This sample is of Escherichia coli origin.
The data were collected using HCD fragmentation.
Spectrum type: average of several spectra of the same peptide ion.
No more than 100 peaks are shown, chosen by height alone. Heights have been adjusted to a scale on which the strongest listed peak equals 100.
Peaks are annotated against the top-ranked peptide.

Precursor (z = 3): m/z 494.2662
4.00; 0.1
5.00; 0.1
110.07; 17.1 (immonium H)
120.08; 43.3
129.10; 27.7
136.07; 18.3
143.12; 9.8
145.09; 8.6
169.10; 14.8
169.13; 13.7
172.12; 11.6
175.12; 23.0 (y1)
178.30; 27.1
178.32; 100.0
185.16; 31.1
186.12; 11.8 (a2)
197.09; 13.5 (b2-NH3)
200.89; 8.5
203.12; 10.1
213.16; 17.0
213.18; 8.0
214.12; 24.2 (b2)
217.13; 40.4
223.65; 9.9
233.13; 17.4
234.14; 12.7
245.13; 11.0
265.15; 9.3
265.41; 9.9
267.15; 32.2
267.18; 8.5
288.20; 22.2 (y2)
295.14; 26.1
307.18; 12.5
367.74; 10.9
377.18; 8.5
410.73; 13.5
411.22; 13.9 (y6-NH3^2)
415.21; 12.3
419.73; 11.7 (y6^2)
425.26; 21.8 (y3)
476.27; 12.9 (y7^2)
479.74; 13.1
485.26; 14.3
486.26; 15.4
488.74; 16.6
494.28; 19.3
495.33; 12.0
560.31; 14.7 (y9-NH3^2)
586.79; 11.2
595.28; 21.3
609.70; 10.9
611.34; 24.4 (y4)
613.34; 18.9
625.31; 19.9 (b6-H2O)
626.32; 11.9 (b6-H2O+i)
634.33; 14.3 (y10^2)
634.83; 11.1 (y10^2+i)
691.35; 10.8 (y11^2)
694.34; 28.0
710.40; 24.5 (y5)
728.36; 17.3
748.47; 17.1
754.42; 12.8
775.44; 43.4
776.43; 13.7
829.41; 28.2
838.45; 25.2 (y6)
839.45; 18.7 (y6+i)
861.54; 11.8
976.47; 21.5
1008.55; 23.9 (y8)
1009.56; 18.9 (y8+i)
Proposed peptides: {"VNMQGIQVWHLR": "99%"}
Intensity explained: 30%
Organism: Escherichia coli